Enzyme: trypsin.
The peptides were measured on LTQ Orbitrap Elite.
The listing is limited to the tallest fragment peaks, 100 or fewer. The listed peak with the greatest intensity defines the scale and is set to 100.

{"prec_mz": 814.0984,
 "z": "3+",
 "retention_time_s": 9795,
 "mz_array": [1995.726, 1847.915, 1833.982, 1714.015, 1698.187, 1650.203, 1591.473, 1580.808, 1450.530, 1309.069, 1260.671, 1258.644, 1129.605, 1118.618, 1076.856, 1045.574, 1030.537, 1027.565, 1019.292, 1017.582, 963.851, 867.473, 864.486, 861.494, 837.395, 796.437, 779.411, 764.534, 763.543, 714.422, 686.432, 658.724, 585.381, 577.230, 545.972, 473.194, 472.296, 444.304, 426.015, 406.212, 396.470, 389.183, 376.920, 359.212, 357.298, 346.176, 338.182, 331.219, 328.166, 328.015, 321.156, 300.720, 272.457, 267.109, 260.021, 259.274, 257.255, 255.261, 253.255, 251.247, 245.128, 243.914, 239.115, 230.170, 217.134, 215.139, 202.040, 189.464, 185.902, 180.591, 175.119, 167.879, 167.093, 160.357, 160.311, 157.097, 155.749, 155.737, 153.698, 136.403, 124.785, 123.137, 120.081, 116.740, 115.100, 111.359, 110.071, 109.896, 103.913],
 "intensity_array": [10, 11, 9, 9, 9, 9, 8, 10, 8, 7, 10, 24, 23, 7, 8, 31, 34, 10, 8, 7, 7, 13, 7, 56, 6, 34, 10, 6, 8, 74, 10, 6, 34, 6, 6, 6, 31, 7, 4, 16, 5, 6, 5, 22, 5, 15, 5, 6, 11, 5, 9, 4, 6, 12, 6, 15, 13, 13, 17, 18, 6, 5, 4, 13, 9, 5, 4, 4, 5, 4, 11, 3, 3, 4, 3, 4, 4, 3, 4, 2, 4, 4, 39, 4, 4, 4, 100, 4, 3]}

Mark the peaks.
| m/z | ion |
|---|---|
| 175.12 | y1 |
| 338.18 | y2 |
| 796.44 | y6 |
| 867.47 | y7 |
| 1030.54 | y8 |
| 1129.61 | y9 |
| 1258.64 | y10 |
| 359.21 | b1 |
| 472.30 | b2 |
| 585.38 | b3 |
| 714.42 | b4 |
| 861.49 | b5 |
| 1045.57 | b7 |
| 321.16 | y2-NH3 |
| 779.41 | y6-NH3 |
| 1027.57 | b7-H2O |
| 331.22 | a1 |
| 444.30 | a2 |
| 686.43 | a4 |
| 1017.58 | a7 |
| 215.14 | internal TI |
| 217.13 | internal FP-CO |
| 239.12 | internal HE-CO |
| 245.13 | internal FP |
| 267.11 | internal HE |
| 328.17 | internal PFT-H2O |
| 346.18 | internal PFT |
| 110.07 | imm. H |
| 120.08 | imm. F |
| 230.17 | whole tag |

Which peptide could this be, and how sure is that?
1. [TMT6plex]-EILEFPSHEVYAPFTIYR - 99%

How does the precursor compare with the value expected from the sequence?
The computed m/z is 814.0965; the error is therefore +2.3 ppm.